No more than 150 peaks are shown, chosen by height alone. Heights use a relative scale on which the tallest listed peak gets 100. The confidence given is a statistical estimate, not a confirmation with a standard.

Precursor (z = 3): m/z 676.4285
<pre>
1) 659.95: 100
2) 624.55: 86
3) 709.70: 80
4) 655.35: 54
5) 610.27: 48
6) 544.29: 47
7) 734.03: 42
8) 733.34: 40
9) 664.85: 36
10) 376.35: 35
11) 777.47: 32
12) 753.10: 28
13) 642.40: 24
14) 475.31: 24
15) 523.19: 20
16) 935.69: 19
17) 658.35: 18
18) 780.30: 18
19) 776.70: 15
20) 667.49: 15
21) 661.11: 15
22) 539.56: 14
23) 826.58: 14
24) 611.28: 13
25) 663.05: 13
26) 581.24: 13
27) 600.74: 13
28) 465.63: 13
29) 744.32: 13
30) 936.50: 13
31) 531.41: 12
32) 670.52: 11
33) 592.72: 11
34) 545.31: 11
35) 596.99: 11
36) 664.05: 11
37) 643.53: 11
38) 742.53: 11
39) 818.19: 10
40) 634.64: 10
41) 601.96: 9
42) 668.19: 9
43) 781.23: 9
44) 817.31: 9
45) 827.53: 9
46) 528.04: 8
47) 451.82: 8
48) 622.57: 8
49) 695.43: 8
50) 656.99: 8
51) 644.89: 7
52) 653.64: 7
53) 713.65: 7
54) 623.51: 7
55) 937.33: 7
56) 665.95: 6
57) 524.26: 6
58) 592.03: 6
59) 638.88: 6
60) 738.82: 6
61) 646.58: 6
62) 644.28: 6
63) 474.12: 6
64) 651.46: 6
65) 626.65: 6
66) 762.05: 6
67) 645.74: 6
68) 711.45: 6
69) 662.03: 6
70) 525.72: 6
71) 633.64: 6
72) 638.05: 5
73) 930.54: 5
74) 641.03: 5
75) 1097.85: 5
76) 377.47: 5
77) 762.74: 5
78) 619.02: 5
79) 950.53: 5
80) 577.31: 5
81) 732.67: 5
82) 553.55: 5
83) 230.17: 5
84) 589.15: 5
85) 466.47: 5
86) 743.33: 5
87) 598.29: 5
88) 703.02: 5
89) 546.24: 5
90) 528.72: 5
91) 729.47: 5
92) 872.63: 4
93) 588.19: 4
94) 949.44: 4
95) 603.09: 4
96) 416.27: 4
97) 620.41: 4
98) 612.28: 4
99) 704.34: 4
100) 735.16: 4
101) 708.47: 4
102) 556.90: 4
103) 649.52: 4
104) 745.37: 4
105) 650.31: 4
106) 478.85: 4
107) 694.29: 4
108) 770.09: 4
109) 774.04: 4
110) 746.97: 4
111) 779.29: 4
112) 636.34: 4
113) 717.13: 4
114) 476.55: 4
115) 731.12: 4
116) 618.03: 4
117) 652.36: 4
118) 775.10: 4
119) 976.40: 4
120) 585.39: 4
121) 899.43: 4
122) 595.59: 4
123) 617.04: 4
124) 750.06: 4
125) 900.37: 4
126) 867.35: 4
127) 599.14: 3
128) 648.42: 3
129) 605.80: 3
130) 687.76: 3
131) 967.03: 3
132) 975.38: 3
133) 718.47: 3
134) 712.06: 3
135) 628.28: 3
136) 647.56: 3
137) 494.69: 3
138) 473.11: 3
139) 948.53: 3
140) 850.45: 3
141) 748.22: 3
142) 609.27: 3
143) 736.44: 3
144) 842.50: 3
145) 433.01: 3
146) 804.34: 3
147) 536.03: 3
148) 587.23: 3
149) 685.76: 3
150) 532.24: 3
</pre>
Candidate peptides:
  [TMT6plex]-K[TMT6plex]FPVFK[Acetyl]AVSFK[TMT6plex]	99%
Modifications: a TMT 6/10/11-plex tag on the N-terminus, a TMT 6/10/11-plex tag on K1, acetylation on K6 and a TMT 6/10/11-plex tag on K11 | Monoisotopic mass: 2026.2588 Da | Precursor mass error: +2.4 ppm | Backbone bonds with an ion: 8 of 10 | Source protein: Cystatin-B (CSTB, P04080) | Protein positions: 34-44 | Taxon: Homo sapiens | Residues whose order the peaks leave open: F2-V4
Fragment ions: {"376.35": "y1", "523.19": "y2", "610.27": "y3", "780.30": "y5", "950.53": "y6", "587.23": "b1", "930.54": "b4", "465.63": "b4²⁺", "539.56": "b5²⁺", "624.55": "b6²⁺", "659.95": "b7²⁺", "709.70": "b8²⁺", "753.10": "b9²⁺", "826.58": "b10²⁺", "670.52": "precursor-H2O³⁺", "377.47": "y1 M+1", "524.26": "y2 M+1", "611.28": "y3 M+1", "781.23": "y5 M+1"}

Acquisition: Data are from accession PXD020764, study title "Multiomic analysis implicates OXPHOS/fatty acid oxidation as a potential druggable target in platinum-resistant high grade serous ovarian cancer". The analysed material came from Homo sapiens. Conditions of this sample: material: cells; health: high grade serous ovarian cancer; extract: acetyl-lysine peptide enrichment (acetylome); multiplexed conditions: cell line pairs (platinum-sensitive and resistant), carboplatin 8 h, 24 h or vehicle, plus bridge channel. Cleaved with trypsin. Spectra from Orbitrap Fusion, fragmentation method CID. Fragments were measured at unit resolution, so match them within 0.5 m/z.